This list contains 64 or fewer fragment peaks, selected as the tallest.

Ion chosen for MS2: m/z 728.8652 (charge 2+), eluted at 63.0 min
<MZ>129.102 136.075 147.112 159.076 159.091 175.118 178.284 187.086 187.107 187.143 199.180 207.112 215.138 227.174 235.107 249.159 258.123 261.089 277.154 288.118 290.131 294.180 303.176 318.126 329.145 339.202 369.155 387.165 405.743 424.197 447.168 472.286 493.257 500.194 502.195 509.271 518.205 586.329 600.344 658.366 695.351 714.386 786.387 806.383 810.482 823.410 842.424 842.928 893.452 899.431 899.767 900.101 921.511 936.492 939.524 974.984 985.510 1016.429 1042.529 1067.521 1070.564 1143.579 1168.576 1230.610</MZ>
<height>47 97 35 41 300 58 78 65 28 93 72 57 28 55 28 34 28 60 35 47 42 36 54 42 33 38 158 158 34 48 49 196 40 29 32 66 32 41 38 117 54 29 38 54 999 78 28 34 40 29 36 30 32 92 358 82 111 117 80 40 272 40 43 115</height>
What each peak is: 175.118 y_1+ +R, 472.286 y_4+ +PTV, 600.344 y_5+ +Q, 810.482 y_7+ +PL, 405.743 y_7++, 939.524 y_8+ +E, 1070.564 y_9+ +M, 387.165 b_3+ +EAW, 518.205 b_4+ +M, 921.511 y_8-H2O+, 369.155 b_3-H2O+, 500.194 b_4-H2O+, 258.123 int AW, 261.089 int ME, 290.131 int WM-CO, 318.126 int WM, 339.202 int PLQ, 447.168 int WME, 159.091 imm. W
Top candidate: EAWMEPLQPTVR
Posterior probability: 99%
Chemical formula: C65H101N17O19S
Monoisotopic mass: 1455.7180 Da
Mass error: -1.5 ppm
Backbone bonds with an ion: 6 of 11
Source protein: Ras GTPase-activating protein 4 (RASA4, O43374)
Location: 522-533
Protein's organism: Homo sapiens
Precursor neutral mass: 1455.716 Da
Order not fixed by the main ion series: E1-W3, P6-L7, P9-V11

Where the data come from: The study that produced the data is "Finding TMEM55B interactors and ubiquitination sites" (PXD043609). Species of origin: Homo sapiens. The digesting enzyme was trypsin. Measured on Orbitrap Fusion Lumos (HCD).